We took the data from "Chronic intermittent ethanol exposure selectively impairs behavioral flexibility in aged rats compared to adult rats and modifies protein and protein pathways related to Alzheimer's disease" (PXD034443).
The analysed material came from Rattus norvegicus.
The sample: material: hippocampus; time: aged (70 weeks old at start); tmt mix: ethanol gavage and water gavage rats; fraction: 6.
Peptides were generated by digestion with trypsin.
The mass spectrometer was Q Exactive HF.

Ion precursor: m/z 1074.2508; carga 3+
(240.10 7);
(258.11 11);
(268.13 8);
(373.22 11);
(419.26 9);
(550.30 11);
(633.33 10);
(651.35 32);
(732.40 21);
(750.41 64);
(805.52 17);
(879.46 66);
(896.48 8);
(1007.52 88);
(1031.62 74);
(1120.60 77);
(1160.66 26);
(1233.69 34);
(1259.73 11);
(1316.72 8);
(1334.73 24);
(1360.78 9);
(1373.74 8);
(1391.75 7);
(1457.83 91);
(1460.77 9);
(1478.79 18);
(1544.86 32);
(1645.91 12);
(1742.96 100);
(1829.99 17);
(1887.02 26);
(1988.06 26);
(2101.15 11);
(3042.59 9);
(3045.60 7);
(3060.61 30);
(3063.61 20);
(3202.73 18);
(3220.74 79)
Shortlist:
1) [+304.2071]-NMTVEQLLTGSPTSPTVEPEK[+304.2071]PTR [very high]
Mods: a TMTpro tag on the N-terminus and a TMTpro tag on K21; Molecular formula: C127[13C]14H236N32[15N]4O46S; Theoretical neutral mass: 3219.7306 Da; Error: -0.0 ppm; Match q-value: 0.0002; Species: Rattus norvegicus; Residues whose order the peaks leave open: P19-E20, P22-R24
Matched peaks:
y3+: 373.22
y4+: 805.52
y6+: 1031.62
y7+: 1160.66
y8+: 1259.73
y9+: 1360.78
y10+: 1457.83
y11+: 1544.86
y12+: 1645.91
y13+: 1742.96
y14+: 1829.99
y15+: 1887.02
y16+: 1988.06
y17+: 2101.15
b1+: 419.26
b2+: 550.30
b3+: 651.35
b4+: 750.41
b5+: 879.46
b6+: 1007.52
b7+: 1120.60
b8+: 1233.69
b9+: 1334.73
b10+: 1391.75
b11+: 1478.79
b3-H2O+: 633.33
b4-H2O+: 732.40
b9-H2O+: 1316.72
b10-H2O+: 1373.74
b11-H2O+: 1460.77
precursor+: 3220.74
internal EQ-H2O: 240.10
internal EQ: 258.11